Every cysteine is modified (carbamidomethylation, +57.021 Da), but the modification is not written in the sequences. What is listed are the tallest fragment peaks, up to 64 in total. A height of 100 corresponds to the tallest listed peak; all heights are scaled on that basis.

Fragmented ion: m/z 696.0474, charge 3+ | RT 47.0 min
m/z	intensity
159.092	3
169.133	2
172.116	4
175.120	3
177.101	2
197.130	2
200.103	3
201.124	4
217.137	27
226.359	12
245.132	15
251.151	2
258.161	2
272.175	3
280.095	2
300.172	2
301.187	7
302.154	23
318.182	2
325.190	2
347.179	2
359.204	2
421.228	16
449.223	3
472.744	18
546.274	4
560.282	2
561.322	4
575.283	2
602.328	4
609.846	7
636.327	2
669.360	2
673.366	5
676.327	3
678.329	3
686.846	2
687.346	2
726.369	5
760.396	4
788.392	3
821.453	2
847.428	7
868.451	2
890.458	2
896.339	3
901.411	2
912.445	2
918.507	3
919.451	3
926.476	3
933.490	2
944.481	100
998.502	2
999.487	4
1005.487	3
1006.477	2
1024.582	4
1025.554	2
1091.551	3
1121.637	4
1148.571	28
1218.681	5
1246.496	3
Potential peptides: {"AQSVSPVQAPPPGGSAQLLPGK": "90%"}
Modified residues: none; Elemental formula: C92H152N26O29; Error: -0.7 ppm; Backbone bonds with an ion: 6 of 21; Source protein: Protein capicua homolog (CIC, Q96RK0); Taxon: Homo sapiens; Neutral mass: 2085.120 Da; Residues the ladder does not order: A1-Q2, S3-V7, Q8-A9, P12-L19, P20-K22
Fragment assignments: {"y3": 301.187, "y11": 1024.582, "y12": 1121.637, "y12²⁺": 561.322, "y13": 1218.681, "y13²⁺": 609.846, "b2": 200.103, "b7": 669.360, "b9": 868.451}

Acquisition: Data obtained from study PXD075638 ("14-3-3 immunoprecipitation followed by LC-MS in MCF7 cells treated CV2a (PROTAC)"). Derived from Homo sapiens. Sample conditions: strain: MCF7; material: cells; extract: pan-14-3-3 immunoprecipitation. The digestion used trypsin. Instrument: Orbitrap Exploris 480, HCD.